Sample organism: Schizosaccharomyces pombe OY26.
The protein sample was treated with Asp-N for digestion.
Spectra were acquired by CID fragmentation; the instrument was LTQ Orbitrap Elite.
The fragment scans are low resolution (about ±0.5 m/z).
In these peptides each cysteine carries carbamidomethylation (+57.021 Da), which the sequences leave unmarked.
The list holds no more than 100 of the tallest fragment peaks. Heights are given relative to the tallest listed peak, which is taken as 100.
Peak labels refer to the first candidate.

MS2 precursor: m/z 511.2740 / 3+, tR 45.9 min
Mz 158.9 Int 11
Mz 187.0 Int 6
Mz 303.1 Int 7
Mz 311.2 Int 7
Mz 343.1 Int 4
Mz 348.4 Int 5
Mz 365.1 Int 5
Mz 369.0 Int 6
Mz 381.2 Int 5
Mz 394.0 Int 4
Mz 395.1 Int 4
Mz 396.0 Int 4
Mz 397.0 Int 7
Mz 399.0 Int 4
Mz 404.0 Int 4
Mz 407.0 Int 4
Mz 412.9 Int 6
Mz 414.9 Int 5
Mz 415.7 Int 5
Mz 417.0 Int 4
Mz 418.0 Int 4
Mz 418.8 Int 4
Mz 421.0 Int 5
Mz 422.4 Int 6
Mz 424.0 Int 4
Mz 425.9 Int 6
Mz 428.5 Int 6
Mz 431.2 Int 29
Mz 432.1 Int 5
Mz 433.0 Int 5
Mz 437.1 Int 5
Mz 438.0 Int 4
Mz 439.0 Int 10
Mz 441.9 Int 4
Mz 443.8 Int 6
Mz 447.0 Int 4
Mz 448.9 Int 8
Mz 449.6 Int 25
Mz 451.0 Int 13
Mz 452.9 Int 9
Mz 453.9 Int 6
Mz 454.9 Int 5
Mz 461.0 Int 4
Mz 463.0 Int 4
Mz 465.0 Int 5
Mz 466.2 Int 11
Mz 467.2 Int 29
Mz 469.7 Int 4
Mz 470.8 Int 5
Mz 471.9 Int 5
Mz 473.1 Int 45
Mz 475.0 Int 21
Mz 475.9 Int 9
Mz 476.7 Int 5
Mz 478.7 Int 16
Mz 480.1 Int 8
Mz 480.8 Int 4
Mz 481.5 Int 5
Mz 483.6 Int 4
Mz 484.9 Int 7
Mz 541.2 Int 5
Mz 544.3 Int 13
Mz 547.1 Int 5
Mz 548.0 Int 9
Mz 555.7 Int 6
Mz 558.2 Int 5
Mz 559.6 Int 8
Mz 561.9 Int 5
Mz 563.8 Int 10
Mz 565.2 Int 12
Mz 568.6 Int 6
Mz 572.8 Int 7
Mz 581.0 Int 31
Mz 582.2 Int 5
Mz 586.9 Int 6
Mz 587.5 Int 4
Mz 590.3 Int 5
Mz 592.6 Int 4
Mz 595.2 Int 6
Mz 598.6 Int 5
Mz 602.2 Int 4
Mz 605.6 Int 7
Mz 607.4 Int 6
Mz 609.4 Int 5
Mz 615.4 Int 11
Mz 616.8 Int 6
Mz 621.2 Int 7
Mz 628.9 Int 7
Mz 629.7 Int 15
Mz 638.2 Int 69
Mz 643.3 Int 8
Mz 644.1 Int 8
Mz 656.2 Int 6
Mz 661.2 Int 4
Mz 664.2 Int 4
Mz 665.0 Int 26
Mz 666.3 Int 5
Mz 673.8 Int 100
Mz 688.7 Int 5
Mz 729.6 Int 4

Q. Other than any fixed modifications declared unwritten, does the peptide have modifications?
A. None to report.

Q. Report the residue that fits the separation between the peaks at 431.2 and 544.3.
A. For a gap of 113.1, the match is leucine or isoleucine (L/I), with residue mass 113.1.

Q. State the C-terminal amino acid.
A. The residue is arginine (R).

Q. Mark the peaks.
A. y2 +QR = 303.1, y3 +K = 431.2, y4 +L = 544.3, y7 2+ +FNA = 439.0, y10 2+ +GRA = 581.0, y11 2+ +N = 638.2, y12 2+ +A = 673.8, y13 3+ +A = 473.1, a2 = 158.9, y5 or b12 2+ = 615.4, y3 iso1 = 432.1

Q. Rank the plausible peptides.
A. DAANGRAFNALKQR
Estimated probability: 0.99